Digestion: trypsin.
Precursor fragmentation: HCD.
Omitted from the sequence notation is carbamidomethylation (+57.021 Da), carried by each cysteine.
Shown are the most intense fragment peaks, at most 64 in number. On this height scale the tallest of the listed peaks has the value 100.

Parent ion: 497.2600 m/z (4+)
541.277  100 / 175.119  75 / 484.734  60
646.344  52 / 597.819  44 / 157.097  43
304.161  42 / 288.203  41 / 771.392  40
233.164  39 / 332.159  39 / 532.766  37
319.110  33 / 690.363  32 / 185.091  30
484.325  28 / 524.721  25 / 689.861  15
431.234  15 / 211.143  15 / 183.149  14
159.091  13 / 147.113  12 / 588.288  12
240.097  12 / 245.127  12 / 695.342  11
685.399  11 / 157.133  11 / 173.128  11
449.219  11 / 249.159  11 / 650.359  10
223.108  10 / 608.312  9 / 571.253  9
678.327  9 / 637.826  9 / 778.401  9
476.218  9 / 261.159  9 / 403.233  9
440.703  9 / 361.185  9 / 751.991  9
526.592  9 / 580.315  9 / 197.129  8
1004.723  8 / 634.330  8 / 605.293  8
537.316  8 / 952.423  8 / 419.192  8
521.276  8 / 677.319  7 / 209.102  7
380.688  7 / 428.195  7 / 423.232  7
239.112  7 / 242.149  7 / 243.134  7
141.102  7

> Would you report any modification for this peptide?
Nope.

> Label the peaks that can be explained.
175.12 (y(1)); 304.16 (y(2)); 380.69 (y(6)++); 449.22 (y(7)++); 484.73 (y(8)++); 541.28 (y(9)++); 361.19 (y(9)+++); 597.82 (y(10)++); 646.34 (y(11)++); 431.23 (y(11)+++); 689.86 (y(12)++); 771.39 (y(13)++); 185.09 (b(2)); 332.16 (b(3)); 608.31 (b(5)); 695.34 (b(6)); 440.70 (y(7)-NH3++); 476.22 (y(8)-NH3++); 532.77 (y(9)-NH3++); 637.83 (y(11)-NH3++); 157.10 (a(2)); 580.32 (a(5)); 183.15 (internal PI-CO); 209.10 (internal AH); 211.14 (internal PI); 233.16 (internal FI-CO); 245.13 (internal PF); 261.16 (internal FI); 521.28 (internal PFIY)

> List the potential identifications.
SPFIYSPIIAHNRGEER (very strong)

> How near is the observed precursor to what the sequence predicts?
With a calculated m/z of 497.2603, the error comes to -0.5 ppm.

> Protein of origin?
Trafficking protein particle complex subunit 9 (TRAPPC9, Q96Q05), residues 569 to 585.